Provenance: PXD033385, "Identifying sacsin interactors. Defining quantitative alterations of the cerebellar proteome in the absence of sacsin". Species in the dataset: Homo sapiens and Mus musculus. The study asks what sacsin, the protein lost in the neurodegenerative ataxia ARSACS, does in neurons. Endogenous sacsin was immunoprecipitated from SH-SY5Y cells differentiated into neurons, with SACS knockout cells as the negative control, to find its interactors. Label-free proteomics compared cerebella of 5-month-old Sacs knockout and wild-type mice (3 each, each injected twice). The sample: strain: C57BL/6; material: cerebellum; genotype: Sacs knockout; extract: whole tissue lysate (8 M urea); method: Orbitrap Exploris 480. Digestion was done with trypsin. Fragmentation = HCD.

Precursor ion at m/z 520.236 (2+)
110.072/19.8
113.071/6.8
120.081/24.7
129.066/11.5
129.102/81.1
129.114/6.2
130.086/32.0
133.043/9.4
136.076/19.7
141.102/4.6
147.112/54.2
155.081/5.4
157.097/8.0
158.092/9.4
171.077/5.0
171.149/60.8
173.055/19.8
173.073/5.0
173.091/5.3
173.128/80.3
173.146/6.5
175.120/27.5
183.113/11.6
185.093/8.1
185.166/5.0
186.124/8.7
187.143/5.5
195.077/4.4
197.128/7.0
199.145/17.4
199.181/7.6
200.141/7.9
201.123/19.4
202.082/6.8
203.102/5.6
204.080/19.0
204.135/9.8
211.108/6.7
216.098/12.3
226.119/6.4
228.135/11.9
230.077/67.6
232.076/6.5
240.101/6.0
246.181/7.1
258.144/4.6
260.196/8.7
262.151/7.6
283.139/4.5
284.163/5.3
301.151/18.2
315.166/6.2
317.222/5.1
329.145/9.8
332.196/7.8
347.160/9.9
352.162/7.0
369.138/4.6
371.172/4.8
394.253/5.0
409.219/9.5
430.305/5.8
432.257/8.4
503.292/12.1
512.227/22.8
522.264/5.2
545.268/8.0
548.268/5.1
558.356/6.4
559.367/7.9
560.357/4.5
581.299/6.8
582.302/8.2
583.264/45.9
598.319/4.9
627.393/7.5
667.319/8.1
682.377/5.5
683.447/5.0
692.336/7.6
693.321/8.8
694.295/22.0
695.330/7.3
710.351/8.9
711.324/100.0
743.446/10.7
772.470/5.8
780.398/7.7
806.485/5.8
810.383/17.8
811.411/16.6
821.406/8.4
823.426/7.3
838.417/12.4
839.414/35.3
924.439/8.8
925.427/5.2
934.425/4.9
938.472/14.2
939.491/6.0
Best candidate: DGGVQACFSR - 0.99
PTMs: none
Formula: C42H66N14O15S
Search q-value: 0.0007
Order taken from the database: none
Fragment matches: y1 at 175.120, y2 at 262.151, y3 at 409.219, y4 at 512.227, y5 at 583.264, y6 at 711.324, y9 at 924.439, b2 at 173.055, b3 at 230.077, b4 at 329.145, y1-NH3 at 158.092, y6-NH3 at 694.295, y6-H2O++ at 347.160, a3 at 202.082, a4 at 301.151, Imm-F at 120.081, Imm-R at 129.114